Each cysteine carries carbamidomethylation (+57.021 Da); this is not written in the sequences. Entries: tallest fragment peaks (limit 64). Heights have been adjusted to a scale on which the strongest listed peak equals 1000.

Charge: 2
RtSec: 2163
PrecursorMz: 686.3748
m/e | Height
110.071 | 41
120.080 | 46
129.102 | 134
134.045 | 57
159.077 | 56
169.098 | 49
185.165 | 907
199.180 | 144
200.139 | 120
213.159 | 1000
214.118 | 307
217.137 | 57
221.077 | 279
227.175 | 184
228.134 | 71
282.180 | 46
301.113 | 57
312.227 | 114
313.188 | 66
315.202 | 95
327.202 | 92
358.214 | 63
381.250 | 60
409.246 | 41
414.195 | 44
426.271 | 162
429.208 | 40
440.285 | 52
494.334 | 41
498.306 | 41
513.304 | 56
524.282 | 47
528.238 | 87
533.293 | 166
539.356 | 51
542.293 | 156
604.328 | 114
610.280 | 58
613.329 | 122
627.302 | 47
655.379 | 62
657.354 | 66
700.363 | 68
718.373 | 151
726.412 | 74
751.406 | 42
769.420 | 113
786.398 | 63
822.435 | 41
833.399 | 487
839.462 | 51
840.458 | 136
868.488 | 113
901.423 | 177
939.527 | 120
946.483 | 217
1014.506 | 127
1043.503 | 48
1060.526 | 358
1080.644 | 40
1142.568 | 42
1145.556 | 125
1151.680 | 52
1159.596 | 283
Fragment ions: y1 at 134.045, internal-AS at 159.077, a2 at 185.165, internal-AK at 200.139, b2 at 213.159, internal-VN at 214.118, y2 at 221.077, internal-NI at 228.134, internal-DNA at 301.113, b3 at 312.227, internal-VVN at 313.188, internal-VNI at 327.202, b4-17 at 409.246, internal-IDNA at 414.195, b4 at 426.271, internal-DNAK at 429.208, y5 at 533.293, b5 at 539.356, y6 at 604.328, y7-18 at 700.363, y7 at 718.373, b8-17 at 822.435, y8 at 833.399, b8 at 839.462, y9 at 946.483, y10-17 at 1043.503, y10 at 1060.526, b10 at 1080.644, y11-17 at 1142.568, b11 at 1151.680, y11 at 1159.596
Peptide: LVVNIDNAKLASD (confidence 99%)
Modified residues: none | Formula: C59H102N16O21 | Share of listed intensity explained: 66% | Bond coverage: 10 of 12 | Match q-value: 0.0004 | Neutral mass: 1370.735 Da | Termini: one end was not made by the enzyme

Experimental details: The instrument in this experiment was Orbitrap Fusion ETD; ions were fragmented by HCD. These are synthetic peptides, not a digest.